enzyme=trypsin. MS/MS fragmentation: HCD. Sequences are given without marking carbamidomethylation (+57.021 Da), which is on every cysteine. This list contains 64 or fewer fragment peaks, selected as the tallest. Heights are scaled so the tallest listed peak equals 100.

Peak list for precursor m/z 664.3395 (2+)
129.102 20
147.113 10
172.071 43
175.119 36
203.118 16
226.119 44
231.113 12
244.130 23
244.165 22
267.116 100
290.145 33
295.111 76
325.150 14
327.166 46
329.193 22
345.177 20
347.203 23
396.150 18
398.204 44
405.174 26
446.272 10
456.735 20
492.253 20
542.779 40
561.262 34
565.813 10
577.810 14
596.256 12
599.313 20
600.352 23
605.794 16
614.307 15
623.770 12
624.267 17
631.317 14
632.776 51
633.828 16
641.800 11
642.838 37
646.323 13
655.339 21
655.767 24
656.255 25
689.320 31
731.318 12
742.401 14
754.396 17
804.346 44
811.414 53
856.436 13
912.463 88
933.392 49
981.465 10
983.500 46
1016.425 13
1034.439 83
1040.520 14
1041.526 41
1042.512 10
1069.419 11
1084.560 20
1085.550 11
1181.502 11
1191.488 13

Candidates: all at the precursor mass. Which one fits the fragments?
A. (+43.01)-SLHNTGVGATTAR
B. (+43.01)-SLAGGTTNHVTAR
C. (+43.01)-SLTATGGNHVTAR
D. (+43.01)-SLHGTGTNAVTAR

The answer is C, (+43.01)-SLTATGGNHVTAR. For the b and y ions, the match counts are 7 for A, 9 for B, 15 for C and 8 for D.

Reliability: 99%
Fragment matches: [(175.119, "y1"), (226.119, "b2-H2O"), (244.130, "b2"), (327.166, "b3-H2O"), (329.193, "y3-H2O"), (345.177, "b3"), (347.203, "y3"), (398.204, "b4-H2O"), (446.272, "y4"), (456.735, "y9(2+)"), (492.253, "y10(2+)"), (542.779, "y11(2+)"), (599.313, "y12(2+)"), (655.339, "precursor-H2O(2+)"), (754.396, "y7"), (811.414, "y8"), (912.463, "y9"), (981.465, "b10"), (983.500, "y10"), (1084.560, "y11")]